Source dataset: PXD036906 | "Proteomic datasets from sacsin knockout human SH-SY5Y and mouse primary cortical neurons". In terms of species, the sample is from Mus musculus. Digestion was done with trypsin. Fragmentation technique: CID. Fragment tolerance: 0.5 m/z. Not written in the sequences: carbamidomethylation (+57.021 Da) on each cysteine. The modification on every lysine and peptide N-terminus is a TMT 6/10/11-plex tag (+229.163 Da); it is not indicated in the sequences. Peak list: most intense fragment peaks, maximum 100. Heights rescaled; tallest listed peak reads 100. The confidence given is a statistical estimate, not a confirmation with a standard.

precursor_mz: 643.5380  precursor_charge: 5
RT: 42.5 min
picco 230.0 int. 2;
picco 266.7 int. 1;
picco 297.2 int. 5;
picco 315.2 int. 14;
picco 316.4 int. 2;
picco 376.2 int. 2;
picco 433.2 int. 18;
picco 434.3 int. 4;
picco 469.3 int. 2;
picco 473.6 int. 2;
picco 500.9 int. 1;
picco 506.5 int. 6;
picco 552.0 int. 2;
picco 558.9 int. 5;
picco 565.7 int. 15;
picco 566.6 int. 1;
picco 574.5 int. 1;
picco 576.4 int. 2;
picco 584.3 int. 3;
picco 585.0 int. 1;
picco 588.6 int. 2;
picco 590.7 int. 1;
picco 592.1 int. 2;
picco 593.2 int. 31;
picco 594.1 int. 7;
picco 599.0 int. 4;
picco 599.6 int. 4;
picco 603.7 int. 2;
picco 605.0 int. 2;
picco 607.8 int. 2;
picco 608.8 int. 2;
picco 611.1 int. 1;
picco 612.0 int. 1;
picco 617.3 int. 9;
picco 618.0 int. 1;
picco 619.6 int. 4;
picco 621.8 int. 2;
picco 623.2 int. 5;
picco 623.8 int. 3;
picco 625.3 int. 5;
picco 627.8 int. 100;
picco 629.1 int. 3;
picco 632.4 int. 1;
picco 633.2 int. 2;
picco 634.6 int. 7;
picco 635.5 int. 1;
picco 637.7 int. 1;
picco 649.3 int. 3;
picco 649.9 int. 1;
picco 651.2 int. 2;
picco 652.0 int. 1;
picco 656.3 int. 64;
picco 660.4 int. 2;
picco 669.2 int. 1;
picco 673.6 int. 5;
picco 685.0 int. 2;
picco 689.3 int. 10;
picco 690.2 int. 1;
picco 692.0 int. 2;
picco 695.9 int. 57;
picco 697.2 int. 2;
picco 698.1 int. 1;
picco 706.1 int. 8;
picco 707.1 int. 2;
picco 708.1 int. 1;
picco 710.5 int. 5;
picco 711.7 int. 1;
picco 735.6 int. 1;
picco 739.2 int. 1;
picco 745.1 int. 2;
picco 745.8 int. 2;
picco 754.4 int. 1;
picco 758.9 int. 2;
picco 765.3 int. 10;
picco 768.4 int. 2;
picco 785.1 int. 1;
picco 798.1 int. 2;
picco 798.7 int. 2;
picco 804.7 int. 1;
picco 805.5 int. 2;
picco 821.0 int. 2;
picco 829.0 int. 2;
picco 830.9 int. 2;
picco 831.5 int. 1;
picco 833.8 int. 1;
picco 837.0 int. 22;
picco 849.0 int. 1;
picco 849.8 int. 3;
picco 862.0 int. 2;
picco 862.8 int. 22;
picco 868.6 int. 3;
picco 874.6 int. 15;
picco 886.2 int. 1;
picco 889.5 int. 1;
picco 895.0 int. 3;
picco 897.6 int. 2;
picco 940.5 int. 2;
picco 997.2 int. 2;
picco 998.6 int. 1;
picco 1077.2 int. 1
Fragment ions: {"y2": 433.2, "y3": 593.2, "y3++": 297.2, "y18+++": 862.8, "b3": 629.1, "b3++": 315.2, "b8++": 565.7, "b9++": 623.2, "b11++": 758.9, "b17+++": 837.0, "b18+++": 874.6, "y4-NH3": 689.3, "y2 isotope": 434.3, "y3 isotope": 594.1, "y4-NH3 isotope": 690.2}
ID: RQDTASLEDRDKPYVCDICGK, 99%
PTMs: only the fixed ones
Chemical formula: C127[13C]12H228N35[15N]3O44S2
Monoisotopic mass: 3212.6527 Da
Share of listed intensity explained: 30%
Bond coverage: 7 of 20
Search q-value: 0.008
Protein: Zinc finger protein neuro-d4 (Dpf1, Q9QX66)
Protein positions: 182-202
Stretches of unproven order: R1-D3, T4-E8, R10-D11, K12-D17, G20-K21